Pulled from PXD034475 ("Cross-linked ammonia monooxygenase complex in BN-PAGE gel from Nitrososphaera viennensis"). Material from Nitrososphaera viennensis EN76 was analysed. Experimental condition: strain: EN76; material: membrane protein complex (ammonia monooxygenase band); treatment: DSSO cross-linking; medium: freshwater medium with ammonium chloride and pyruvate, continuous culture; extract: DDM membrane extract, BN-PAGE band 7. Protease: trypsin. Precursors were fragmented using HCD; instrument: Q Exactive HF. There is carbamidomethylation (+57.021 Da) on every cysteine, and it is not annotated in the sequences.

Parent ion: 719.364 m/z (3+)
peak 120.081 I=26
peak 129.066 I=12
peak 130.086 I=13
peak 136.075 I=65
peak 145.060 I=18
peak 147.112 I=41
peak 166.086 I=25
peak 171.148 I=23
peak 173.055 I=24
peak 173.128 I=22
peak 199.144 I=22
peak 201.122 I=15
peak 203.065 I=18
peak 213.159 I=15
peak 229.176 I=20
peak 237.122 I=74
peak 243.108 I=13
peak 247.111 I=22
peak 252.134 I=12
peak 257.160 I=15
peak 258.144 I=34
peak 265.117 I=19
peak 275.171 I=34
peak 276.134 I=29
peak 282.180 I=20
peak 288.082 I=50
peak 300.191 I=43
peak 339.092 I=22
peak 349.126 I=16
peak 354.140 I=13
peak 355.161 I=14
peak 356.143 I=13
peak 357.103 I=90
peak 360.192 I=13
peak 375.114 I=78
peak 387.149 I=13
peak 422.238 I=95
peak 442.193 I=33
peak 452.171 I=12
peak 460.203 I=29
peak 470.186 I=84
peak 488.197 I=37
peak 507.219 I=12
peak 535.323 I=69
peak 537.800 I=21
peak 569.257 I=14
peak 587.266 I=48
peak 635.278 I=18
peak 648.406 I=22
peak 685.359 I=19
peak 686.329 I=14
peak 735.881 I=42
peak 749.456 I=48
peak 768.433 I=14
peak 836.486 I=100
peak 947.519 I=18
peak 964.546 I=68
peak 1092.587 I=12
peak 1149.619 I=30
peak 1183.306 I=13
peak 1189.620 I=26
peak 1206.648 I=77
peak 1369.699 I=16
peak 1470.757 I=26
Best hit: DGDSIVVTYGGQQSTILFQK
Estimated probability: 99%
Alternatives: none close
Chemical formula: C95H150N24O33; Calculated mass: 2155.0797 Da; Protein's organism: Nitrososphaera viennensis; Order not shown by the fragments: D1-G2, G11-Q12
Fragment annotation:
mz,ion
120.081,imm F
130.086,y1-NH3
136.075,imm Y
145.060,a2
147.112,y1
171.148,VV-CO internal
173.055,b2
173.128,SI-CO internal
199.144,VV internal
201.122,SI internal
203.065,DS internal
213.159,IV internal
237.122,TY-CO internal
243.108,GGQ internal
257.160,y2-H2O
258.144,y2-NH3
265.117,TY internal
275.171,y2
276.134,FQ internal
282.180,SIV-H2O internal
288.082,b3
300.191,SIV internal
357.103,b4-H2O
375.114,b4
422.238,y3
460.203,a5
470.186,b5-H2O
488.197,b5
535.323,y4
537.800,y9-H2O^2+
569.257,b6-H2O
587.266,b6
648.406,y5
685.359,y12^2+
686.329,b7
735.881,y13^2+
749.456,y6
836.486,y7
947.519,y8-NH3
964.546,y8
1149.619,y10
1189.620,y11-NH3
1206.648,y11
1369.699,y12
1470.757,y13